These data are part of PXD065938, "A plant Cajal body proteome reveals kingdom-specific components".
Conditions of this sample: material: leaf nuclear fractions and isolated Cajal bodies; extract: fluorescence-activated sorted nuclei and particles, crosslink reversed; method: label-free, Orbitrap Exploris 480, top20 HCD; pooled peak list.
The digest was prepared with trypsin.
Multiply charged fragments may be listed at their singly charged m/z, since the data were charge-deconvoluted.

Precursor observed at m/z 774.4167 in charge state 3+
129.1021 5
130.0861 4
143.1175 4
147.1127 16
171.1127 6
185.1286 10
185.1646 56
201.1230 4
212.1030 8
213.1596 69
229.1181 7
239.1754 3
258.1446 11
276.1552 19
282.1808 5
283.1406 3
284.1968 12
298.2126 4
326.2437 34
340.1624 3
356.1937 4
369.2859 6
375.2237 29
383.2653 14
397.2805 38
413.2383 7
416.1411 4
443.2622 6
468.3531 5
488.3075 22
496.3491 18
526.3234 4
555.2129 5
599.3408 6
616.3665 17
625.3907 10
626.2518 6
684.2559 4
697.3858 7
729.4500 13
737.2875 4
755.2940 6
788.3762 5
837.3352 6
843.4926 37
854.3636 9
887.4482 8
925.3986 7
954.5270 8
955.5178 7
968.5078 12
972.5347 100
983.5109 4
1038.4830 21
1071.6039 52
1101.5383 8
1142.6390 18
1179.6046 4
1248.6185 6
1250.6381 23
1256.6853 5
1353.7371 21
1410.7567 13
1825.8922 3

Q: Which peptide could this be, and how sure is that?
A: VILAVEGNDGPNAVENLQIVEK (0.99)

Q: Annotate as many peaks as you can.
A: 129.1021 y1-H2O, 130.0861 y1-NH3, 143.1175 internal AV-CO, 147.1127 y1, 171.1127 internal AV, 185.1286 internal LA, 185.1646 a2, 201.1230 internal VE-CO, 212.1030 internal PN, 213.1596 b2, 229.1181 internal VE, 258.1446 y2-H2O, 276.1552 y2, 283.1406 internal PNA, 284.1968 internal LAV, 298.2126 internal ILA, 326.2437 b3, 340.1624 internal GPNA, 356.1937 internal NLQ, 369.2859 a4, 375.2237 y3, 397.2805 b4, 413.2383 internal LAVE, 416.1411 internal EGND, 468.3531 a5, 488.3075 y4, 496.3491 b5, 599.3408 y5-NH3, 616.3665 y5, 625.3907 b6, 729.4500 y6, 843.4926 y7, 954.5270 y8-H2O, 955.5178 y8-NH3, 968.5078 b10, 972.5347 y8, 1071.6039 y9, 1142.6390 y10, 1179.6046 b12, 1250.6381 b13, 1256.6853 y11, 1353.7371 y12, 1410.7567 y13, 1825.8922 y17

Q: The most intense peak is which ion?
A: m/z 972.5347 is due to y8, that is, the last 8 residues (ENLQIVEK), charge 1+.

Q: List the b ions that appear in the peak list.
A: b2, b3, b4, b5, b6, b10, b12 and b13.

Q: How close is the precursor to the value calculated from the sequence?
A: The computed m/z is 774.4164; the error is therefore +0.4 ppm.

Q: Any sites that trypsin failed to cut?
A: No missed cleavages.